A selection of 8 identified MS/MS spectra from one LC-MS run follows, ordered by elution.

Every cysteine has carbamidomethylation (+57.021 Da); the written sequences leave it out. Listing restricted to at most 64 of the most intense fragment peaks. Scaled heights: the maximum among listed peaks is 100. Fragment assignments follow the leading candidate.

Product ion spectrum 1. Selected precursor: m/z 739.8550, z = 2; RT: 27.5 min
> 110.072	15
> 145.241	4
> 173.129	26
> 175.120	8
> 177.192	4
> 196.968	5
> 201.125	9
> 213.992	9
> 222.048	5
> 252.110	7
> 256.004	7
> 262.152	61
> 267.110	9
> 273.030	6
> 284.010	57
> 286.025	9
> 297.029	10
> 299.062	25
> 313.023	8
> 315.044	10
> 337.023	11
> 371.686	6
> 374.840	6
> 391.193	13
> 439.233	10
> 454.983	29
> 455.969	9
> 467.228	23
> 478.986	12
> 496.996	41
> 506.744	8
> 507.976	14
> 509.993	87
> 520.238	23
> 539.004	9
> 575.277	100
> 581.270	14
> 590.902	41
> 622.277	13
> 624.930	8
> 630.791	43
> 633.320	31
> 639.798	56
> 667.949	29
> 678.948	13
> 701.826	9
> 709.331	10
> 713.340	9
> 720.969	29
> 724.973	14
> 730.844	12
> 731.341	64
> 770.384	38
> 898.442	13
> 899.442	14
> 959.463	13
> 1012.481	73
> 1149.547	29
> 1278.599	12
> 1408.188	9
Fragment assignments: 175.120 y1 +R, 262.152 y2 +S, 391.193 y3 +E, 520.238 y4 +E, 633.320 y5 +I, 770.384 y6 +H, 898.442 y7 +Q, 1012.481 y8 +N, 506.744 y8 2+, 1149.547 y9 +H, 575.277 y9 2+, 1278.599 y10 +E, 639.798 y10 2+, 201.125 b2 +SI, 467.228 b4 +EH, 581.270 b5 +N, 709.331 b6 +Q, 959.463 b8 +HI, 630.791 y10-H2O 2+, 173.129 a2, 439.233 a4, 730.844 precursor-H2O 2+, 731.341 precursor-NH3 2+, 252.110 HN internal, 267.110 EH internal, 110.072 imm. H, 899.442 y7 isotope
Sequence: SIEHNQHIEESR, 99%

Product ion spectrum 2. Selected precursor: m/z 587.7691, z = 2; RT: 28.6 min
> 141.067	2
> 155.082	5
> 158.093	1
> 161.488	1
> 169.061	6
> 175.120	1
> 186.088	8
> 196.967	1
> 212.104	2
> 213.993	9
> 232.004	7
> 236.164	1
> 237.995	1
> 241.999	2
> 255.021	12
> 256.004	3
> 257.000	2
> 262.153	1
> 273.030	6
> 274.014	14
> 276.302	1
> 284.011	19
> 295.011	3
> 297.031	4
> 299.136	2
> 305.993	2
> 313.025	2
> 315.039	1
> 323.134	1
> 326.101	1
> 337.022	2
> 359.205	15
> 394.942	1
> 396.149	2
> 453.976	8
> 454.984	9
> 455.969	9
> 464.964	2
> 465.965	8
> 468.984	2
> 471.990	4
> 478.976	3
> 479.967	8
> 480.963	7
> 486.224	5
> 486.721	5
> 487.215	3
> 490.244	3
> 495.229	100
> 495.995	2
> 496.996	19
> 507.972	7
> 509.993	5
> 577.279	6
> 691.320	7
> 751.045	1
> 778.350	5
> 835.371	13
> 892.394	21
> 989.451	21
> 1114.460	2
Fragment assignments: 175.120 y1 +R, 262.153 y2 +S, 359.205 y3 +P, 490.244 y4 +M, 577.279 y5 +S, 691.320 y6 +N, 778.350 y7 +S, 835.371 y8 +G, 892.394 y9 +G, 989.451 y10 +P, 495.229 y10 2+, 186.088 b2 +AN, 486.224 y10-H2O 2+, 486.721 y10-NH3 2+, 169.061 b2-NH3, 323.134 b4-NH3, 158.093 a2, 155.082 PG internal, 212.104 NP internal, 299.136 PGGS internal
Sequence: ANPGGSNSMPSR, 99%

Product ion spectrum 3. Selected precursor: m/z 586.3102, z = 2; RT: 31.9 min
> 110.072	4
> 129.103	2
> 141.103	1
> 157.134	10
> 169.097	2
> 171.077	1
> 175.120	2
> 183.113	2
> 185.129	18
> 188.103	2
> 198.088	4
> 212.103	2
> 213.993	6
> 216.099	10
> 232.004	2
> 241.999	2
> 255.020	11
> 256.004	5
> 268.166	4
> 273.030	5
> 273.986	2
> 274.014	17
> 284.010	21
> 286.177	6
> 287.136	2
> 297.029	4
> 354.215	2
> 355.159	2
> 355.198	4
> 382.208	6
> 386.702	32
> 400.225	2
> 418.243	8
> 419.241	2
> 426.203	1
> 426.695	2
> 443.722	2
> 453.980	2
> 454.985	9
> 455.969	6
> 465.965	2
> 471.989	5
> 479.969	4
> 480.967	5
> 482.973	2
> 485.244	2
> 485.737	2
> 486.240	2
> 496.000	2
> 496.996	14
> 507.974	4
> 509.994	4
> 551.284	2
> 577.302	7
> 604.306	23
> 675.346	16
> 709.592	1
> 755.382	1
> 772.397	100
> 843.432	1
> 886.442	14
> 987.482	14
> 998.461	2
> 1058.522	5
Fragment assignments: 175.120 y1 +R, 418.243 y4 +ATA, 604.306 y6 +GE, 675.346 y7 +A, 772.397 y8 +P, 386.702 y8 2+, 886.442 y9 +N, 443.722 y9 2+, 987.482 y10 +T, 1058.522 y11 +A, 185.129 b2 +IA, 286.177 b3 +T, 400.225 b4 +N, 485.244 y10-H2O 2+, 485.737 y10-NH3 2+, 268.166 b3-H2O, 382.208 b4-H2O, 551.284 b6-NH3, 157.134 a2, 577.302 precursor-H2O 2+, 141.103 PA-CO internal, 169.097 PA internal, 188.103 TN-CO internal, 198.088 TN-H2O internal, 212.103 NP internal, 216.099 TN internal, 287.136 ATN internal, 355.159 PAGE internal, 426.203 PAGEA internal
Sequence: IATNPAGEATAR, 99%

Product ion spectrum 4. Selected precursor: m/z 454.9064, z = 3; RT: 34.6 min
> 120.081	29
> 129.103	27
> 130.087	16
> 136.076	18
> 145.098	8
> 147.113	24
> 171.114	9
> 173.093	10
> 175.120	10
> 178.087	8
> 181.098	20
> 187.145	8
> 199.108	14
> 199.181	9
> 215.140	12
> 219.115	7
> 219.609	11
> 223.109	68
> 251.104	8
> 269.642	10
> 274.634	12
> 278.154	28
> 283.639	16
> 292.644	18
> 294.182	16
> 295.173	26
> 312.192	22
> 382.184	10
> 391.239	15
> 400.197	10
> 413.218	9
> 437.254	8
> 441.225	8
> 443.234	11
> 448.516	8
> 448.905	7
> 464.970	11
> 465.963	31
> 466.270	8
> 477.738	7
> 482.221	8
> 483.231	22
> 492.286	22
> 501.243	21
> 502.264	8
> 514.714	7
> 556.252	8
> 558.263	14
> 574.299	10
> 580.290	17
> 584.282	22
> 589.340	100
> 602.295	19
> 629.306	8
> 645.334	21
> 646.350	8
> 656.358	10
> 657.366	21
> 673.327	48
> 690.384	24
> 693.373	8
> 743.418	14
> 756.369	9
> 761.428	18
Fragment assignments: 147.113 y1 +K, 278.154 y2 +M, 391.239 y3 +I, 492.286 y4 +T, 589.340 y5 +P, 295.173 y5 2+, 690.384 y6 +T, 761.428 y7 +A, 400.197 b3 +Q(+0.98)RN, 501.243 b4 +T, 602.295 b5 +T, 673.327 b6 +A, 129.103 y1-H2O, 130.087 y1-NH3, 743.418 y7-H2O, 382.184 b3-H2O, 483.231 b4-H2O, 584.282 b5-H2O, 292.644 b5-H2O 2+, 756.369 b7-H2O, 477.738 b9-H2O 2+, 574.299 a5, 645.334 a6, 448.905 precursor-H2O 3+, 145.098 TA-CO internal, 171.114 TP-CO internal, 173.093 TA internal, 181.098 TP-H2O internal, 187.145 TI-CO internal, 199.108 TP internal, 215.140 TI internal, 294.182 PTI-H2O internal, 312.192 PTI internal, 443.234 PTIM internal
Sequence: Q(+0.98)RNTTATPTIMK, 85%; alternatively QRN(+0.98)TTATPTIMK, 10%
The peaks do not settle the modification site.

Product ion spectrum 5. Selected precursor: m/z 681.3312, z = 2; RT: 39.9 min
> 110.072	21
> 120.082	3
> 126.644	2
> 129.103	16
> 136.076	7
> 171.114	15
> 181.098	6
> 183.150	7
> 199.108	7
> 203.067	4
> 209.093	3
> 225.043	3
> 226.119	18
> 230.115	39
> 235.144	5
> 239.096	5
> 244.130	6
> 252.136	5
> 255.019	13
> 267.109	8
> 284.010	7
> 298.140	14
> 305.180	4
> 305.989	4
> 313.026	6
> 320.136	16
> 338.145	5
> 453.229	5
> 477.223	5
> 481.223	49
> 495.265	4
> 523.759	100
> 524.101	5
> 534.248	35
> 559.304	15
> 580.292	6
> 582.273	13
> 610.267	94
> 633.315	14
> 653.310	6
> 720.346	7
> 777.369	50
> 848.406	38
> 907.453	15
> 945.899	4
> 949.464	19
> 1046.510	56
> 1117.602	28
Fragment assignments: 477.223 y5, 534.248 y6 +G, 633.315 y7 +V, 720.346 y8 +S, 777.369 y9 +G, 848.406 y10 +A, 949.464 y11 +T, 1046.510 y12 +P, 523.759 y12 2+, 580.292 y13 2+ +L, 203.067 b2 +N(+0.98)S, 298.140 b3-H2O, 171.114 PT-CO internal, 181.098 PT-H2O internal, 199.108 PT internal, 226.119 GSV-H2O internal, 230.115 TAG internal, 244.130 GSV internal
Sequence: N(+0.98)SLPTAGSVGGGMGR, 99%

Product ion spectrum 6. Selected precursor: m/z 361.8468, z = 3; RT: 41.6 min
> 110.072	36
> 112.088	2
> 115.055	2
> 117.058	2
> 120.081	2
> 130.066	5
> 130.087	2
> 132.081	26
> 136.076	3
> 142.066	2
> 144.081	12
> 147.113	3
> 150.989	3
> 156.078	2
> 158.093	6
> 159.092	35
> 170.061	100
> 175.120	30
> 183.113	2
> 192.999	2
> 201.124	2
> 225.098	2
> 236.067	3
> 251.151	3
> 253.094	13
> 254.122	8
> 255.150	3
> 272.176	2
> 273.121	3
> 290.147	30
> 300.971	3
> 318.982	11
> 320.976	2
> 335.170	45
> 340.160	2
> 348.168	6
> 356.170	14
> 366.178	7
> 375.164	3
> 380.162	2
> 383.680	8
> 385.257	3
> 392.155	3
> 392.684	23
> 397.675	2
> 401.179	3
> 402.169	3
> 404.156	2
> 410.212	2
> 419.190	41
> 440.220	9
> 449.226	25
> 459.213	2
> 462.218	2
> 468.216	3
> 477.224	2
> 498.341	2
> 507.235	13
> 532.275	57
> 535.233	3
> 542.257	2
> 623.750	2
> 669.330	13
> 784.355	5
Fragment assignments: 175.120 y1 +R, 290.147 y2 +D, 419.190 y3 +E, 532.275 y4 +L, 669.330 y5 +H, 335.170 y5 2+, 784.355 y6 +N(+0.98), 392.684 y6 2+, 449.226 y7 2+ +L, 158.093 y1-NH3, 273.121 y2-NH3, 401.179 y3-H2O, 383.680 y6-H2O 2+, 440.220 y7-H2O 2+, 535.233 b4-NH3, 272.176 a2, 356.170 precursor-NH3 3+, 225.098 N(+0.98)H-CO internal, 251.151 HL internal, 253.094 N(+0.98)H internal, 366.178 LN(+0.98)H internal, 110.072 imm. H, 112.088 imm. R-NH3, 159.092 imm. W
Sequence: WLN(+0.98)HLEDR, 99%

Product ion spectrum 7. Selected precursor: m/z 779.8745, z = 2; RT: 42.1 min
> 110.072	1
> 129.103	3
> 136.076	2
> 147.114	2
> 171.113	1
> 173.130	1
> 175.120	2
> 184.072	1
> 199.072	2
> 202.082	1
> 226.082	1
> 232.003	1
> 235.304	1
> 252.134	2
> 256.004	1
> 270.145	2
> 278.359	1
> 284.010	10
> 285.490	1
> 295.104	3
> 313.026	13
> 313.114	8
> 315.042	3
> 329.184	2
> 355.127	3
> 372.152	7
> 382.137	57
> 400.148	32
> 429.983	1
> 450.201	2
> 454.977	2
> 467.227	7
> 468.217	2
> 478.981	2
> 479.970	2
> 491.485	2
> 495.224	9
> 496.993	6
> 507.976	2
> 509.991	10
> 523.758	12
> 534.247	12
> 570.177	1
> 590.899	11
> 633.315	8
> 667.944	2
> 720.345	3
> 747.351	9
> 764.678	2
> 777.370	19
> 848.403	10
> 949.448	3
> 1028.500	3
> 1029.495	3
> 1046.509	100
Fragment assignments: 175.120 y1 +R, 534.247 y6, 633.315 y7 +V, 720.345 y8 +S, 777.370 y9 +G, 848.403 y10 +A, 949.448 y11 +T, 1046.509 y12 +P, 523.758 y12 2+, 199.072 b2 +(-17.03)-QS, 313.114 b3 +N, 400.148 b4 +S, 1028.500 y12-H2O, 295.104 b3-H2O, 382.137 b4-H2O, 495.224 b5-H2O, 372.152 a4, 184.072 SN-H2O internal, 202.082 SN internal, 252.134 PTA-H2O internal, 270.145 PTA internal, 1029.495 y12-H2O isotope
Sequence: (-17.03)-QSNSLPTAGSVGGGMGR, 99%

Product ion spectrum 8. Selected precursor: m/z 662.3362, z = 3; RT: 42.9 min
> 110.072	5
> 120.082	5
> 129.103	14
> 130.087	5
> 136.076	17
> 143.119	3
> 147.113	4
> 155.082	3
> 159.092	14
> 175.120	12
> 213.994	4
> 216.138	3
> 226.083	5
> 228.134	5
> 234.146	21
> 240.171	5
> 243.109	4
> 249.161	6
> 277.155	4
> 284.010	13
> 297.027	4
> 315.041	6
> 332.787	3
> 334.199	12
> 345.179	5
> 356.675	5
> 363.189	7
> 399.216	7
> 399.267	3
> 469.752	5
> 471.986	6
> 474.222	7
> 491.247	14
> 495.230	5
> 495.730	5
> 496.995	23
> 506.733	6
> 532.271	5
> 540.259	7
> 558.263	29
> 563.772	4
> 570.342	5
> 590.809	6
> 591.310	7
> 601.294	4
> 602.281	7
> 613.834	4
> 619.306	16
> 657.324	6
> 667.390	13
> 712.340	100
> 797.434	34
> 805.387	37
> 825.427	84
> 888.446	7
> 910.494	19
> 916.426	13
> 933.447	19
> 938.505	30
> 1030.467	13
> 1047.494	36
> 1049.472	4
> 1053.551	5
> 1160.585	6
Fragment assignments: 147.113 y1 +K, 234.146 y2 +S, 363.189 y3 +E, 491.247 y4 +Q, 619.306 y5 +Q, 805.387 y6 +W, 933.447 y7 +Q, 1047.494 y8 +N, 1160.585 y9 +I, 558.263 b5, 712.340 b7 +PG, 356.675 b7 2+, 825.427 b8 +I, 938.505 b9 +I, 469.752 b9 2+, 590.809 b11 2+ +NQ, 129.103 y1-H2O, 130.087 y1-NH3, 216.138 y2-H2O, 345.179 y3-H2O, 474.222 y4-NH3, 601.294 y5-H2O, 602.281 y5-NH3, 916.426 y7-NH3, 1030.467 y8-NH3, 657.324 y11-NH3 2+, 540.259 b5-H2O, 797.434 a8, 155.082 PG internal, 228.134 IN internal, 243.109 NQ internal, 159.092 imm. W, 591.310 b11 2+ isotope
Sequence: REANSPGIINQWQQESK, 99%

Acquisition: The sample was sourced from Homo sapiens. How were the ions fragmented? By HCD.